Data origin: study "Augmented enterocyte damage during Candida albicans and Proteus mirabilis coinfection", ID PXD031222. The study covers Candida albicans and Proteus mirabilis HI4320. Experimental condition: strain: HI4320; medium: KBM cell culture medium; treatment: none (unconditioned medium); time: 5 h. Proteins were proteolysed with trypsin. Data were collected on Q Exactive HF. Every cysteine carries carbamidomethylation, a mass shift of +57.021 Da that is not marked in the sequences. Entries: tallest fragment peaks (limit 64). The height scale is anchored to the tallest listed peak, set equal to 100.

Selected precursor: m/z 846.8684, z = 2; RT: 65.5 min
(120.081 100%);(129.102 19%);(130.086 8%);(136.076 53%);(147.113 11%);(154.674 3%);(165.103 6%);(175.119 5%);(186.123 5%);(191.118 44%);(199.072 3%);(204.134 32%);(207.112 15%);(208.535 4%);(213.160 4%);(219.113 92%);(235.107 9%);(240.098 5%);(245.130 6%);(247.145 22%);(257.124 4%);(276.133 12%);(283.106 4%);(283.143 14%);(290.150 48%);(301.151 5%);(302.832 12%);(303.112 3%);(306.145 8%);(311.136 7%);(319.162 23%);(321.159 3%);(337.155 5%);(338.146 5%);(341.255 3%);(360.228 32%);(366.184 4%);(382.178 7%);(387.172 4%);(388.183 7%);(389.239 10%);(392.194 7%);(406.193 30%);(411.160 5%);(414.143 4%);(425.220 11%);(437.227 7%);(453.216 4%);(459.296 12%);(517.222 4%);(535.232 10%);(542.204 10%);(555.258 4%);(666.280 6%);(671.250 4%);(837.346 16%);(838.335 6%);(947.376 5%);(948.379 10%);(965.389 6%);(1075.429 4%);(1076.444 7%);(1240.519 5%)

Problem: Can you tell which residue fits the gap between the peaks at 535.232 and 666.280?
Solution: The spacing comes out at 131.048. That corresponds to methionine (M), residue mass 131.040.

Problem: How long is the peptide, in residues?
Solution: 15 residues in total.

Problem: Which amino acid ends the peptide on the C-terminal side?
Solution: K = lysine.

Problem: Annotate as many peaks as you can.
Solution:
- 147.113: y1 +K
- 204.134: y2 +G
- 319.162: y3 +N[+0.9840]
- 406.193: y4 +S
- 535.232: y5 +E
- 666.280: y6 +M
- 837.346: y8 +GN
- 965.389: y9 +Q
- 1240.519: y11 +FQ
- 219.113: b2 +FA
- 290.150: b3 +A
- 453.216: b4 +Y
- 129.102: y1-H2O
- 130.086: y1-NH3
- 186.123: y2-H2O
- 301.151: y3-H2O
- 388.183: y4-H2O
- 517.222: y5-H2O
- 947.376: y9-H2O
- 948.379: y9-NH3
- 1075.429: y10-H2O
- 1076.444: y10-NH3
- 191.118: a2
- 425.220: a4
- 207.112: AY-CO internal
- 235.107: AY internal
- 257.124: QQ internal
- 276.133: FQ internal
- 283.143: YF-CO internal
- 303.112: GNM internal
- 306.145: AAY internal
- 311.136: YF internal
- 382.178: AYF internal
- 120.081: imm F
- 136.076: imm Y

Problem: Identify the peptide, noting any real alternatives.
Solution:
  FAAYFQQGNMESN[+0.9840]GK	99%

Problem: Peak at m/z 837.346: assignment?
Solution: The signal at m/z 837.346 is annotated y8: the last 8 residues (GNMESNGK), charge 1+.

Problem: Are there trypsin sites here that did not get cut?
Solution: It has none.